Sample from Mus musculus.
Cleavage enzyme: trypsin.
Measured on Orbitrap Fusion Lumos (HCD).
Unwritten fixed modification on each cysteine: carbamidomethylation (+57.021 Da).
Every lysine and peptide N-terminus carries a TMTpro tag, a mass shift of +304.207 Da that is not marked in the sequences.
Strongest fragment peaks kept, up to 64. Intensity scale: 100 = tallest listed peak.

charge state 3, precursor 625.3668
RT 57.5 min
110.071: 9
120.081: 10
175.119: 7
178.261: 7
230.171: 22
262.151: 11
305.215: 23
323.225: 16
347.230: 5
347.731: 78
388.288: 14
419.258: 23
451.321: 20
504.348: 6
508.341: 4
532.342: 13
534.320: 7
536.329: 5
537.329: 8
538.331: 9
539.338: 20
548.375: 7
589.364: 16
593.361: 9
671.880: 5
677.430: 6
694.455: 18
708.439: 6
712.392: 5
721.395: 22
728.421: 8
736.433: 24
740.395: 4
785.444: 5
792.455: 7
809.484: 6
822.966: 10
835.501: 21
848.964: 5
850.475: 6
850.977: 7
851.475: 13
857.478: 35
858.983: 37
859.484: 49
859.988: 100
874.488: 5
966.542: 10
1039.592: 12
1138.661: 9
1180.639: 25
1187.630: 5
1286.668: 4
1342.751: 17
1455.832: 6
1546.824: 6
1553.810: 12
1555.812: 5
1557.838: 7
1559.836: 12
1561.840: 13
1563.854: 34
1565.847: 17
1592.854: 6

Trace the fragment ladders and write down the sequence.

For precursor m/z 625.3668 and charge 3+: neutral mass 1873.079 Da.

The y-ion series, read from the C-terminus, with a start of 19.018 (water plus a proton):
y1 451.321: +432.303 = K(+304.21)
y3 694.455: +243.134 = a gap that could be R + S
y4 809.484: +115.029 = D
y6 1039.592: +230.108 = a gap that could be E + T, or M + V
y7 1138.661: +99.069 = V
y9 1342.751: +204.090 = a gap that could be F + G
y10 1455.832: +113.081 = L/I
Final y -> MH+: 418.25 = N with the terminal +304.21

The b series is read from the N-terminus and starts from a proton (1.007):
b1 419.258: +418.251 = N with the terminal +304.21
b2 532.342: +113.084 = L/I
b3 589.364: +57.022 = G
b4 736.433: +147.069 = F
b5 835.501: +99.068 = V
b6 966.542: +131.041 = M
b8 1180.639: +214.097 = a gap that could be D + V
From the final b ion to the whole peptide (MH+ minus water): 675.44 = a gap, left open

Given the precursor mass, the b ion at 966.542 and the y ion at 809.484 break bonds that are 99.07 apart: V

Reading, N- to C-terminus: NLGFVMVD(243.134 Da)K (unresolved stretches are given as masses). Mass does not tell L from I, so L stands for either.

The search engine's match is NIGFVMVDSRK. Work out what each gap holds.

243.134 = SR (calculated 243.133)
Its calculated mass is 1873.074 Da, and the precursor gives 1873.079.

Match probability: 99%
Identified fragments: immonium F = 120.081 | cleaved tag = 305.215 | y3^2 = 347.731 | b1 = 419.258 | y1 = 451.321 | a2 = 504.348 | b2 = 532.342 | b3 = 589.364 | y9^2 = 671.880 | y3-NH3 = 677.430 | y3 = 694.455 | a4 = 708.439 | b10^2 = 712.392 | y10^2 = 728.421 | b4 = 736.433 | y4-NH3 = 792.455 | y4 = 809.484 | b5 = 835.501 | b6 = 966.542 | y6 = 1039.592 | y7 = 1138.661 | b8 = 1180.639 | y9 = 1342.751 | y10 = 1455.832